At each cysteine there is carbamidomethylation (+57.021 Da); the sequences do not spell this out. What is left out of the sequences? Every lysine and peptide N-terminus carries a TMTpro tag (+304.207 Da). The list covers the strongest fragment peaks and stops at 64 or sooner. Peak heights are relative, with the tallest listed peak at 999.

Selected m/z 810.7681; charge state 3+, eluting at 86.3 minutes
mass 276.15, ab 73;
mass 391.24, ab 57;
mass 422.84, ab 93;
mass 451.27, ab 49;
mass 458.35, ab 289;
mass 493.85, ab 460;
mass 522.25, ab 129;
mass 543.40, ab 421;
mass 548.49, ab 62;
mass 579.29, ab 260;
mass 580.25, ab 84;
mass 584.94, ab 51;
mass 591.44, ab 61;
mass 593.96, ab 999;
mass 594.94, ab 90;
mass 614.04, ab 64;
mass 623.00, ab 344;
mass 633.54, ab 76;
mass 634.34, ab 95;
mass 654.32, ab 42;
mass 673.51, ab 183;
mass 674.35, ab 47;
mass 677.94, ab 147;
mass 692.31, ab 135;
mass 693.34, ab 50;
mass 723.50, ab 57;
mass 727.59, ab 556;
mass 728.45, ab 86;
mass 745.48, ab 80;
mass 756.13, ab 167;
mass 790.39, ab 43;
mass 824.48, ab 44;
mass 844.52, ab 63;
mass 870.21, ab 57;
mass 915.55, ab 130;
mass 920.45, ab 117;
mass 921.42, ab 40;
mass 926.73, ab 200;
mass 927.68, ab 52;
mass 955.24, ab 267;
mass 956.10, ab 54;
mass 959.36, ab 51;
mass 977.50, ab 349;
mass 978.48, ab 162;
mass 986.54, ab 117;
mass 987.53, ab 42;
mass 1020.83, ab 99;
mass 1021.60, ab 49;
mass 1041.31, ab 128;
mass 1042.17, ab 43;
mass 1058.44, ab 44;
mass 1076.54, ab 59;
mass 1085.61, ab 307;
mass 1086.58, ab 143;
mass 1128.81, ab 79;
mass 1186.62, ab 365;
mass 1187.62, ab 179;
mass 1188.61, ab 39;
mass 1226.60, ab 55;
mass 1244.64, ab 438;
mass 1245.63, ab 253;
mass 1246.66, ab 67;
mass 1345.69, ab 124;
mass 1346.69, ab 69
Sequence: AEEPLAAVTPAVGLDLGMDTR, probability 0.99
Chemical formula: C99[13C]7H177N25[15N]2O35S
Precursor error: +1.2 ppm
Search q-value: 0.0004
Species: Homo sapiens
Neutral mass: 2429.282 Da
Labelled peaks:
- 276.15: y2
- 391.24: y3
- 422.84: b5++
- 458.35: b6++
- 493.85: b7++
- 522.25: y4
- 543.40: b8++
- 579.29: y5
- 580.25: y5 M+1
- 593.96: b9++
- 623.00: y12++
- 633.54: b10-H2O++
- 634.34: b3
- 673.51: y13++
- 677.94: b11++
- 692.31: y6
- 693.34: y6 M+1
- 727.59: b12++
- 756.13: b13++
- 790.39: y7-NH3
- 844.52: b5
- 870.21: b15++
- 915.55: b6
- 920.45: y8
- 921.42: y8 M+1
- 926.73: b16++
- 955.24: b17++
- 977.50: y9
- 978.48: y9 M+1
- 986.54: b7
- 987.53: b7 M+1
- 1020.83: b18++
- 1076.54: y10
- 1085.61: b8
- 1086.58: b8 M+1
- 1128.81: b20++
- 1186.62: b9
- 1187.62: b9 M+1
- 1226.60: y12-H2O
- 1244.64: y12
- 1245.63: y12 M+1
- 1345.69: y13
- 1346.69: y13 M+1

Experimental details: Source species: Homo sapiens. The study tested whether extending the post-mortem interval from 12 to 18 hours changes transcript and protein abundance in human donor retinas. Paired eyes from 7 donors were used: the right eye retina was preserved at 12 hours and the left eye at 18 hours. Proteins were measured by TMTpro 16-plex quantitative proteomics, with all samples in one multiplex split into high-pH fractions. Recorded for this sample: material: retina (macular punch inferior to fovea); mixed in multiplex: post-mortem interval 12 h and 18 h, 7 donors; fraction: high pH fraction 22% acetonitrile. Protein cleavage by trypsin. Note that the data were acquired on Orbitrap Eclipse with CID fragmentation. Fragment m/z values are accurate only to about 0.5.